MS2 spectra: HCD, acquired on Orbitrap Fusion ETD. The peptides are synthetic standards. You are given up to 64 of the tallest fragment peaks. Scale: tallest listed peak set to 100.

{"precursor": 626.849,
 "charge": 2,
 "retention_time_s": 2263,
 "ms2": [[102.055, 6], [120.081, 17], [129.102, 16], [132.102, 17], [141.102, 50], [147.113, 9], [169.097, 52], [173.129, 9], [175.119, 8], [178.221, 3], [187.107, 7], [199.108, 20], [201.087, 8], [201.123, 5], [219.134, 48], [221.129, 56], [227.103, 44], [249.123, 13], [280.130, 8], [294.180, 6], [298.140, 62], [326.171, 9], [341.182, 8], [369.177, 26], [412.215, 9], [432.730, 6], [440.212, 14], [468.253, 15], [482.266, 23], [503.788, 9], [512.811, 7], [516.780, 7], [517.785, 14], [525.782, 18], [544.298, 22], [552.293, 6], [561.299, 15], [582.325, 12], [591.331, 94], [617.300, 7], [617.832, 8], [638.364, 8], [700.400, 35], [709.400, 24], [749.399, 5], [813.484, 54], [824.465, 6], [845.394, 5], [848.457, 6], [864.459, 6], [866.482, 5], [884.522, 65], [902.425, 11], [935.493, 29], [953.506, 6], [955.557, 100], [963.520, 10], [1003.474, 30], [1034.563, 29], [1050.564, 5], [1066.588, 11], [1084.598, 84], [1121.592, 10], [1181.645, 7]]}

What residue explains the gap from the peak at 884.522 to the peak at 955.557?
The observed gap, 71.035, agrees with the residue mass of alanine (A), 71.037.

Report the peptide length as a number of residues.
The peptide is 12 residues long.

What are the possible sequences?
APEAALRPEVSL
How sure: 99%

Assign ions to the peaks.
955.56 -> y9, 591.33 -> y11^2+, 1084.60 -> y10, 884.52 -> y8, 298.14 -> b3, 813.48 -> y7, 169.10 -> b2, 141.10 -> a2, 219.13 -> y2, 227.10 -> int(PE), 700.40 -> y6, 1034.56 -> b10, 935.49 -> b9, 369.18 -> b4, 709.40 -> b7, 482.27 -> int(RPEV), 544.30 -> y5, 199.11 -> int(PE-CO), 132.10 -> y1, 468.25 -> b9^2+, 561.30 -> b11^2+, 440.21 -> b5, 517.79 -> b10^2+, 582.33 -> y11-H2O^2+, 1066.59 -> y10-H2O, 1121.59 -> b11, 326.17 -> int(PEV), 412.22 -> a5, 201.09 -> int(EA), 638.36 -> int(PEAALR), 280.13 -> b3-H2O, 341.18 -> a4, 187.11 -> int(VS), 1181.65 -> y11, 102.06 -> immonium E, 552.29 -> b11-H2O^2+, 201.12 -> y2-H2O

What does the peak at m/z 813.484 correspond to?
That peak, m/z 813.484, is y7: the last 7 residues (LRPEVSL), charge 1+.